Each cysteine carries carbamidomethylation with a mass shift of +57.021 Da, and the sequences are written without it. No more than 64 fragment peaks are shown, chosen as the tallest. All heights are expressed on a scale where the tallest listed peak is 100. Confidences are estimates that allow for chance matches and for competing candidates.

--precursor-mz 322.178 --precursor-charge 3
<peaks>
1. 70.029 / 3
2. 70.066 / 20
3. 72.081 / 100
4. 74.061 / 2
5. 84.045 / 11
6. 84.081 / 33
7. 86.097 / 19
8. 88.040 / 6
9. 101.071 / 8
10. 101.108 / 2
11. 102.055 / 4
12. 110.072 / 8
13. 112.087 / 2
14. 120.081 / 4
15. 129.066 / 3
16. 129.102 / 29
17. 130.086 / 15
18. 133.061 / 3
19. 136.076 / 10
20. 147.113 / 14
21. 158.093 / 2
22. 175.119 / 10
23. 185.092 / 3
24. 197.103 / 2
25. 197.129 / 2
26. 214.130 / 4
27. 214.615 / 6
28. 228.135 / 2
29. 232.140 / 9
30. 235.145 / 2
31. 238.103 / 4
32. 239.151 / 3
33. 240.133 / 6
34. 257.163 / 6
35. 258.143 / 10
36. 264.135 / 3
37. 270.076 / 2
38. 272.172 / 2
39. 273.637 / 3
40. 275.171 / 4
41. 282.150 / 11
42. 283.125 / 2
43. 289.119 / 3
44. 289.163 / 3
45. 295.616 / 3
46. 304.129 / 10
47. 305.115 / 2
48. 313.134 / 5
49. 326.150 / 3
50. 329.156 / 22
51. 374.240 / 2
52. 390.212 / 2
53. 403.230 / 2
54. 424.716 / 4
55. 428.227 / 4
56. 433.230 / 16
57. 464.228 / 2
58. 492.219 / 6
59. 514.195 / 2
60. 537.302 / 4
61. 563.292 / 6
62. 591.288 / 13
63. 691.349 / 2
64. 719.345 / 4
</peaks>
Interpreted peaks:
147.11 → y1 +K
74.06 → y1++
275.17 → y2 +Q
374.24 → y3 +V
537.30 → y4 +Y
433.23 → y7++ +GRD
428.23 → b4
214.62 → b4++
591.29 → b5 +Y
130.09 → y1-NH3
257.16 → y2-H2O
258.14 → y2-NH3
424.72 → y7-NH3++
129.10 → a2
563.29 → a5
214.13 → internal GR
228.14 → internal VQ
329.16 → internal GRD
492.22 → internal GRDY
72.08 → immonium V
84.05 → immonium Q-NH3
84.08 → immonium K-NH3
88.04 → immonium D
101.07 → immonium Q
101.11 → immonium K
112.09 → immonium R-NH3
136.08 → immonium Y
Potential peptides: {"VGRDYVQK": "99%"}
Chemical formula: C42H69N13O13
Theoretical neutral mass: 963.5138 Da
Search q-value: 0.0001

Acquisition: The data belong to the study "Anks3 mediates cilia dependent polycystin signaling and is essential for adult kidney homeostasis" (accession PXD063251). Sample: Mus musculus. Conditions of this sample: strain: Pkd1 flox/flox; Pax8rtTA; TetOCre; material: primary kidney cell culture; extract: anti-Anks3 immunoprecipitate, 75 kDa gel band. The sample was digested using trypsin. Data were collected on Q Exactive Plus.